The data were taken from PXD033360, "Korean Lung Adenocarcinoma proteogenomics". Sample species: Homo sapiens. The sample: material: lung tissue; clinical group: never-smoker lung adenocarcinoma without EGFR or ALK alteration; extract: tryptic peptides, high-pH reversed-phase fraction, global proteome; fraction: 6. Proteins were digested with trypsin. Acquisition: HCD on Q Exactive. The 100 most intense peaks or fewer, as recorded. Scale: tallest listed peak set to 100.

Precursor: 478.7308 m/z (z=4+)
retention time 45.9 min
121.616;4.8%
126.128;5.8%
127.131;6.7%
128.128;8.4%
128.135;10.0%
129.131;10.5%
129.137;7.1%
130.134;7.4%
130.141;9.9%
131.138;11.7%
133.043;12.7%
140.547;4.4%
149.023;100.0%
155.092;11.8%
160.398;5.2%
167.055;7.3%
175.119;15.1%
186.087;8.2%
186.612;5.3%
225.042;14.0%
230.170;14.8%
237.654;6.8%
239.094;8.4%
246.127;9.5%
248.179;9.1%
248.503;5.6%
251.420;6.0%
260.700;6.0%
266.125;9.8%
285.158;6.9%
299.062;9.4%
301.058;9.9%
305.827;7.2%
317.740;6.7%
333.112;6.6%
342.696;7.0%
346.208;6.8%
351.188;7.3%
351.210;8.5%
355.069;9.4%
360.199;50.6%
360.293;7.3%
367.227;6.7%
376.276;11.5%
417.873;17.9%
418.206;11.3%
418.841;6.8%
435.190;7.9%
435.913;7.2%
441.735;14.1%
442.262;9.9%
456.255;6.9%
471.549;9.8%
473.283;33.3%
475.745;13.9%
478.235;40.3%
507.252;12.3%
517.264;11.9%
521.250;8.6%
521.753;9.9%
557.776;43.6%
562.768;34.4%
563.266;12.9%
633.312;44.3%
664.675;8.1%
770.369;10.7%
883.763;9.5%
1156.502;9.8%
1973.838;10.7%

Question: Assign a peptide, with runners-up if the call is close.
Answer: {"[TMT6plex]-HRPC[Carbamidomethyl]TC[Carbamidomethyl]THC[Carbamidomethyl]IGQR": "99%"}

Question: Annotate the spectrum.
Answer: [(360.199, "y3+"), (633.312, "y5+"), (562.768, "b7-H2O++"), (473.283, "y4+"), (175.119, "y1+"), (230.170, "tag ion"), (563.266, "b7-H2O++ 13C"), (133.043, "imm. C(cam)"), (131.138, "reporter ion"), (770.369, "y6+"), (129.131, "reporter ion"), (128.135, "reporter ion"), (521.753, "b6++ 13C"), (130.141, "reporter ion"), (521.250, "b6++"), (128.128, "reporter ion"), (130.134, "reporter ion"), (129.137, "reporter ion"), (456.255, "y4-NH3+"), (127.131, "reporter ion"), (367.227, "b1+"), (126.128, "reporter ion")]